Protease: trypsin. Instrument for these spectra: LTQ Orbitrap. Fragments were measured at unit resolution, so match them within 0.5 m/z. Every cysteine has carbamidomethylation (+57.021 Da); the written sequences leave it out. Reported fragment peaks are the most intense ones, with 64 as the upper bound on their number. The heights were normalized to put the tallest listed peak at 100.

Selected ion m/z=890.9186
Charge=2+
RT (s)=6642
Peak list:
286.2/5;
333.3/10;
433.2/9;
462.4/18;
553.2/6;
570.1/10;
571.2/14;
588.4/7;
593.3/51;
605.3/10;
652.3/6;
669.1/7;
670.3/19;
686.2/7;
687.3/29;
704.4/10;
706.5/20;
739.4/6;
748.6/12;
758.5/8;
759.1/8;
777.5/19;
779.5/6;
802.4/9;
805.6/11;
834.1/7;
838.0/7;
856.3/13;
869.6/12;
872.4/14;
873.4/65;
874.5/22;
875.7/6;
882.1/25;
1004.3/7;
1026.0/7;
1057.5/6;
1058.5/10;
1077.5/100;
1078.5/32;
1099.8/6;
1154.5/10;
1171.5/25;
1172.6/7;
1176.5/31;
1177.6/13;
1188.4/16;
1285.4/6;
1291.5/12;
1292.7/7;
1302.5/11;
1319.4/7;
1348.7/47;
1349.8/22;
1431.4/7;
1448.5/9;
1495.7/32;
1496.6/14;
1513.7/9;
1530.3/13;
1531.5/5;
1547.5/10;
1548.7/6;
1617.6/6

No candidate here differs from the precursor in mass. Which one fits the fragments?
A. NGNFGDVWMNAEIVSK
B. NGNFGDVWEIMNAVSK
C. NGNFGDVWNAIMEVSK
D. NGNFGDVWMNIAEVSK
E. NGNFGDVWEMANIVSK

C, namely NGNFGDVWNAIMEVSK. b and y ions with a match: 16 for A, 16 for B, 23 for C, 18 for D and 16 for E.

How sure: 99%
Annotated peaks:
286.2,b3
333.3,y3
433.2,b4
462.4,y4
588.4,b6-NH3
593.3,y5
605.3,b6
686.2,b7-H2O
687.3,b7-NH3
704.4,b7
706.5,y6
739.4,y13-H2O^2
748.6,y13^2
777.5,y7
805.6,y14^2
834.1,y15^2
872.4,b8-H2O
873.4,b8-NH3 or y8-H2O
882.1,p-H2O^2
1004.3,b9
1057.5,b10-H2O
1058.5,b10-NH3
1077.5,y9
1078.5,y9 13C
1171.5,b11-NH3
1172.6,b11-NH3 13C
1176.5,y10
1177.6,y10 13C
1188.4,b11
1291.5,y11
1292.7,y11 13C
1302.5,b12-NH3
1319.4,b12
1348.7,y12
1349.8,y12 13C
1448.5,b13
1495.7,y13
1496.6,y13 13C
1547.5,b14
1548.7,b14 13C
1617.6,b15-NH3